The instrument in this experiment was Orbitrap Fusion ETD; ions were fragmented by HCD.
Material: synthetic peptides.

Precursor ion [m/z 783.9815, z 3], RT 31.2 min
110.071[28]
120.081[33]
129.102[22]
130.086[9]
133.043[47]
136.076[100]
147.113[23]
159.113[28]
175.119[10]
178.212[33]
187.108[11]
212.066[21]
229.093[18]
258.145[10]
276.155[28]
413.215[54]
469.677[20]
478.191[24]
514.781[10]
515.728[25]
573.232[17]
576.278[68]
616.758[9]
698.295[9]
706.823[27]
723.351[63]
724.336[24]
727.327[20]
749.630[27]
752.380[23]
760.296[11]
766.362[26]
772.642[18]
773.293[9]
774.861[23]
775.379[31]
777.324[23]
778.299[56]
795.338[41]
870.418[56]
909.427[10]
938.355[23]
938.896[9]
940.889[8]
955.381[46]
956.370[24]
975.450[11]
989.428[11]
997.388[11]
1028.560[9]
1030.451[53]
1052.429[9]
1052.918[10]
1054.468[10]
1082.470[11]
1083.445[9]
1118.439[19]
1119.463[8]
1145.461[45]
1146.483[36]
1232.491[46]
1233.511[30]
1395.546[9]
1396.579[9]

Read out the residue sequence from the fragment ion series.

Precursor: m/z 783.9815; charge: 3+; neutral mass: 2348.923 Da.

Here is the y series, read from the C-terminus and starting from water plus a proton (19.018):
y1 147.113: +128.095 = K
y2 276.155: +129.042 = E
y3 413.215: +137.060 = H
y4 576.278: +163.063 = Y
y5 723.351: +147.073 = F
y6 870.418: +147.067 = F
y7 1030.451: +160.033 = C(+57.02)
y8 1145.461: +115.010 = D
y9 1232.491: +87.030 = S
y10 1395.546: +163.055 = Y
From the last y ion to the whole peptide (MH+): 954.38 = a gap of unknown composition

b ions: N-terminus first, starting mass one proton (1.007):
b2 229.093: +228.086 = tentatively M + P, or N + N, order unknown
b ion 795.338: +566.245 = a gap of unknown composition
b ion 955.381: +160.043 = C(+57.02)
b ion 1118.439: +163.058 = Y

These singly charged ions give only part of the sequence: {228.086}{566.245}C(+57.02)YSDC(+57.02)FFYHEK.

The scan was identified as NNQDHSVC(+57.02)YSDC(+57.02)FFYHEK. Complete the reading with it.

NN accounts for the 228.086 gap (calc. 228.086).
QDHSV accounts for the 566.245 gap (calc. 566.245).
Peptide mass: 2348.922 Da (calculated).

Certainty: 99%
Marked peaks: 147.113: y1; 276.155: y2; 413.215: y3; 576.278: y4; 723.351: y5; 870.418: y6; 1030.451: y7; 515.728: y7++; 1145.461: y8; 573.232: y8++; 1232.491: y9; 616.758: y9++; 1395.546: y10; 698.295: y10++; 778.299: y11++; 997.388: y15++; 229.093: b2; 795.338: b7; 955.381: b8; 478.191: b8++; 1118.439: b9; 129.102: y1-H2O; 130.086: y1-NH3; 258.145: y2-H2O; 1052.429: y16-H2O++; 1052.918: y16-NH3++; 212.066: b2-NH3; 777.324: b7-H2O; 938.355: b8-NH3; 469.677: b8-NH3++; 159.113: internal SV-CO; 187.108: internal SV; 110.071: imm H; 120.081: imm F; 133.043: imm C(cam); 136.076: imm Y; 956.370: b8 M+1; 1146.483: y8 M+1; 1233.511: y9 M+1